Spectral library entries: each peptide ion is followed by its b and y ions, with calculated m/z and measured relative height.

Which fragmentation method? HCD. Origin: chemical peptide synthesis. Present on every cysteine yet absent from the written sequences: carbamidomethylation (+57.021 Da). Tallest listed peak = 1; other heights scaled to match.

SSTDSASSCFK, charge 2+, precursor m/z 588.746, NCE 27
(147.11,0.10) <y1>
(175.07,0.42) <b2>
(276.12,0.03) <b3>
(294.18,0.09) <y2>
(391.15,0.15) <b4>
(393.68,0.02) <y7^2+>
(451.19,0.02) <y8^2+>
(454.21,0.10) <y3>
(478.18,0.09) <b5>
(501.71,0.21) <y9^2+>
(541.24,0.24) <y4>
(545.23,0.05) <y10^2+>
(549.22,0.06) <b6>
(628.28,0.90) <y5>
(636.25,0.01) <b7>
(699.31,0.62) <y6>
(786.35,1.00) <y7>
(901.37,0.83) <y8>
(1002.42,0.61) <y9>
(1089.45,0.04) <y10>

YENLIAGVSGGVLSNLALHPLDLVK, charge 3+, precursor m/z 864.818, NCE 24
(147.11,0.06) <y1>
(293.11,0.11) <b2>
(359.27,0.04) <y3>
(407.16,0.17) <b3>
(520.24,0.24) <b4>
(633.32,0.22) <b5>
(660.39,0.03) <y12^2+>
(684.43,0.13) <y6>
(704.36,0.09) <b6>
(716.93,0.04) <y13^2+>
(761.38,0.03) <b7>
(794.97,0.05) <y15^2+>
(821.49,0.09) <y7>
(823.49,0.14) <y16^2+>
(860.45,0.06) <b8>
(867.00,0.41) <y17^2+>
(916.54,0.07) <y18^2+>
(934.57,0.06) <y8>
(945.05,0.74) <y19^2+>
(947.48,0.02) <b9>
(980.56,1.00) <y20^2+>
(1005.61,0.05) <y9>
(1037.11,0.50) <y21^2+>
(1093.65,0.04) <y22^2+>
(1117.59,0.03) <b22^2+>
(1150.67,0.10) <y23^2+>
(1160.59,0.03) <b12>
(1319.77,0.05) <y12>
(1432.85,0.02) <y13>

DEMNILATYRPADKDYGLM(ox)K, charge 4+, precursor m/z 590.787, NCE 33
(147.11,0.16) <y1>
(245.08,1.00) <b2>
(294.15,0.14) <y2>
(376.12,0.07) <b3>
(407.23,0.08) <y3>
(435.72,0.05) <y7^2+>
(464.25,0.10) <y4>
(490.16,0.08) <b4>
(525.26,0.07) <y13^3+>
(548.94,0.22) <y14^3+>
(586.63,0.15) <y15^3+>
(624.33,0.04) <y16^3+>
(627.32,0.16) <y5>
(655.33,0.04) <y11^2+>
(662.34,0.04) <y17^3+>
(736.86,0.10) <y12^2+>
(742.34,0.08) <y6>
(787.39,0.44) <y13^2+>
(822.91,0.94) <y14^2+>
(870.44,0.12) <y7>
(879.45,0.70) <y15^2+>
(935.99,0.11) <y16^2+>
(993.01,0.10) <y17^2+>

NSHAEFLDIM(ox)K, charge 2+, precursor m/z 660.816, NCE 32
(147.11,0.48) <y1>
(202.08,0.08) <b2>
(294.15,1.00) <y2>
(339.14,0.80) <b3>
(343.65,0.01) <b6^2+>
(400.19,0.02) <b7^2+>
(407.23,0.58) <y3>
(410.18,0.50) <b4>
(457.70,0.13) <b8^2+>
(491.75,0.01) <y8^2+>
(514.25,0.02) <b9^2+>
(522.26,0.22) <y4>
(539.22,0.47) <b5>
(560.28,0.90) <y9^2+>
(603.79,0.17) <y10^2+>
(635.34,0.15) <y5>
(686.29,0.36) <b6>
(782.41,0.18) <y6>
(799.37,0.20) <b7>
(911.45,0.26) <y7>
(914.40,0.85) <b8>
(982.49,0.48) <y8>
(1027.48,0.21) <b9>
(1119.55,0.06) <y9>
(1174.52,0.04) <b10>
(1206.58,0.01) <y10>

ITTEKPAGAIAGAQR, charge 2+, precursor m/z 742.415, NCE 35
(175.12,0.03) <y1>
(215.14,0.06) <b2>
(303.18,0.01) <y2>
(316.19,0.01) <b3>
(374.21,0.01) <y3>
(431.24,0.02) <y4>
(445.23,0.01) <b4>
(456.26,0.03) <y10^2+>
(502.27,0.04) <y5>
(520.30,0.05) <y11^2+>
(573.32,0.01) <b5>
(584.83,0.01) <y12^2+>
(615.36,0.03) <y6>
(635.35,0.01) <y13^2+>
(670.38,0.01) <b6>
(685.87,0.02) <y14^2+>
(686.39,0.02) <y7>
(743.42,0.07) <y8>
(814.45,0.07) <y9>
(869.47,0.01) <b9>
(911.51,1.00) <y10>
(1039.60,0.07) <y11>
(1168.64,0.03) <y12>
(1269.69,0.04) <y13>
(1370.74,0.01) <y14>

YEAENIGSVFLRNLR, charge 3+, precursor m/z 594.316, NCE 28
(175.12,0.09) <y1>
(293.11,0.29) <b2>
(402.25,0.03) <y3>
(493.19,0.03) <b4>
(531.31,0.18) <y9^2+>
(587.86,0.06) <y10^2+>
(644.88,0.20) <y11^2+>
(709.40,0.19) <y12^2+>
(744.92,1.00) <y13^2+>
(809.44,0.18) <y14^2+>

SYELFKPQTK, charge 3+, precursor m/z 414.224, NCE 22
(147.11,0.02) <y1>
(237.14,0.02) <y4^2+>
(248.16,0.02) <y2>
(251.10,0.19) <b2>
(301.19,0.02) <y5^2+>
(374.72,0.11) <y6^2+>
(376.22,0.01) <y3>
(380.15,0.05) <b3>
(384.70,0.01) <b6^2+>
(431.26,0.26) <y7^2+>
(473.27,0.18) <y4>
(493.23,0.01) <b4>
(495.78,1.00) <y8^2+>
(577.32,0.19) <y9^2+>
(601.37,0.06) <y5>
(640.30,0.01) <b5>
(748.44,0.07) <y6>
(861.52,0.01) <y7>

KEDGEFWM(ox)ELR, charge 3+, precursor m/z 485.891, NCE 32
(175.12,0.29) <y1>
(187.09,0.19) <b3^2+>
(258.14,0.08) <b2>
(282.64,0.05) <y4^2+>
(288.20,0.44) <y2>
(373.17,0.10) <b3>
(375.68,0.10) <y5^2+>
(417.25,0.60) <y3>
(430.19,0.05) <b4>
(446.70,0.03) <b7^2+>
(449.22,0.03) <y6^2+>
(559.24,0.46) <b5>
(564.28,1.00) <y4>
(706.30,0.60) <b6>
(750.36,0.27) <y5>
(892.38,0.10) <b7>
(897.43,0.03) <y6>

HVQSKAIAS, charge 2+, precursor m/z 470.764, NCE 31
(106.05,1.00) <y1>
(177.09,0.40) <y2>
(237.13,0.44) <b2>
(290.66,0.12) <b5^2+>
(326.18,0.26) <b6^2+>
(382.72,0.18) <b7^2+>
(452.23,0.17) <b4>
(580.32,0.27) <b5>
(651.36,0.27) <b6>
(704.39,0.13) <y7>

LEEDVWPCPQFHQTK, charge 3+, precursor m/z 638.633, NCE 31
(147.11,0.11) <y1>
(243.13,0.72) <b2>
(248.16,0.07) <y2>
(372.18,0.09) <b3>
(376.22,0.05) <y3>
(443.23,0.10) <y7^2+>
(487.20,0.15) <b4>
(513.28,0.12) <y4>
(523.25,0.17) <y8^2+>
(571.77,0.90) <y9^2+>
(586.27,0.09) <b5>
(660.35,0.10) <y5>
(664.81,0.57) <y10^2+>
(771.86,0.07) <y12^2+>
(772.35,0.12) <b6>
(869.40,0.03) <b7>
(885.46,0.85) <y7>
(900.90,0.03) <y14^2+>
(1045.49,0.13) <y8>
(1142.54,1.00) <y9>
(1328.62,0.07) <y10>

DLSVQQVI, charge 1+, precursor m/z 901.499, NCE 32
(132.10,0.36) <y1>
(229.12,0.83) <b2>
(231.17,0.28) <y2>
(316.15,1.00) <b3>
(415.22,0.37) <b4>
(543.28,0.27) <b5>
(671.34,0.39) <b6>

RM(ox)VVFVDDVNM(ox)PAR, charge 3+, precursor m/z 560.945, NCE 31
(175.12,0.14) <y1>
(251.64,0.09) <b4^2+>
(302.65,0.08) <y5^2+>
(325.18,0.03) <b5^2+>
(343.21,0.52) <y3>
(352.18,0.02) <y6^2+>
(403.21,0.11) <b3>
(489.74,0.02) <b8^2+>
(490.24,0.25) <y4>
(502.28,0.49) <b4>
(539.27,0.05) <b9^2+>
(604.29,0.66) <y5>
(649.35,1.00) <b5>
(703.36,0.11) <y6>
(748.42,0.20) <b6>
(818.38,0.19) <y7>
(863.44,0.09) <b7>
(933.41,0.29) <y8>
(978.47,0.48) <b8>

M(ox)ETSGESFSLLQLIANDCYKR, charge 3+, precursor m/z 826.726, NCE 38
(175.12,0.47) <y1>
(277.09,0.50) <b2>
(303.21,0.04) <y2>
(378.13,0.16) <b3>
(463.71,0.03) <y7^2+>
(466.28,0.07) <y3>
(520.25,0.02) <y8^2+>
(626.31,0.61) <y4>
(651.23,0.08) <b6>
(738.26,0.09) <b7>
(741.33,0.14) <y5>
(855.38,0.37) <y6>
(926.41,1.00) <y7>
(972.36,0.06) <b9>
(1039.50,0.83) <y8>
(1152.58,0.58) <y9>
(1280.64,0.41) <y10>
(1393.73,0.19) <y11>
(1506.81,0.03) <y12>
(1593.84,0.03) <y13>

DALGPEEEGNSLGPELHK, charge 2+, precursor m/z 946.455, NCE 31
(147.11,0.08) <y1>
(187.07,0.38) <b2>
(284.17,0.45) <y2>
(300.16,0.23) <b3>
(357.18,0.16) <b4>
(397.26,0.26) <y3>
(623.35,0.40) <y5>
(680.37,1.00) <y6>
(712.31,0.05) <b7>
(768.37,0.62) <y14^2+>
(793.46,0.29) <y7>
(796.88,0.46) <y15^2+>
(841.36,0.05) <b8>
(853.42,0.18) <y16^2+>
(880.49,0.31) <y8>
(994.53,0.17) <y9>
(1051.55,0.77) <y10>
(1180.60,0.52) <y11>
(1309.64,0.33) <y12>
(1438.68,0.12) <y13>
(1535.73,0.36) <y14>
(1592.76,0.30) <y15>